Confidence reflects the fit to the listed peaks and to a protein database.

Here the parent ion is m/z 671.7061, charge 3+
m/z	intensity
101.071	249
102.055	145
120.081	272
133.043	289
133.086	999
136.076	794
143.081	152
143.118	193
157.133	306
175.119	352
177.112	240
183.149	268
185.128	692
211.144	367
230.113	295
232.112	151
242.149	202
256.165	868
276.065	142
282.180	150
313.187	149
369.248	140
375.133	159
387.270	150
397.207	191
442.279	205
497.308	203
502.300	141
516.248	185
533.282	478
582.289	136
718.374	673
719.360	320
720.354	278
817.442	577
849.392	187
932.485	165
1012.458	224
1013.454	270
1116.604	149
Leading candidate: AALLFPLADANVVSEDVLR
Reliability: highly likely
Alternative assignments: none close
Formula: C91H149N23O28 | Calculated mass: 2012.0942 Da | Error: +1.1 ppm | Intensity explained: 34% | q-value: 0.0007 | Neutral mass: 2012.096 Da | Order taken from the database: F5-V12, S14-E15, V17-L18
Identified fragments:
m/z 102.055: immonium E
m/z 120.081: immonium F
m/z 143.081: b(2)
m/z 175.119: y(1)
m/z 256.165: b(3)
m/z 282.180: internal-PLA
m/z 313.187: internal-NVV
m/z 369.248: b(4)
m/z 387.270: y(3)
m/z 397.207: internal-PLAD
m/z 502.300: y(4)
m/z 582.289: internal-PLADAN
m/z 718.374: y(6)
m/z 817.442: y(7)

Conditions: Digestion was done with trypsin. Fragmentation by HCD; spectra measured on Q Exactive HF.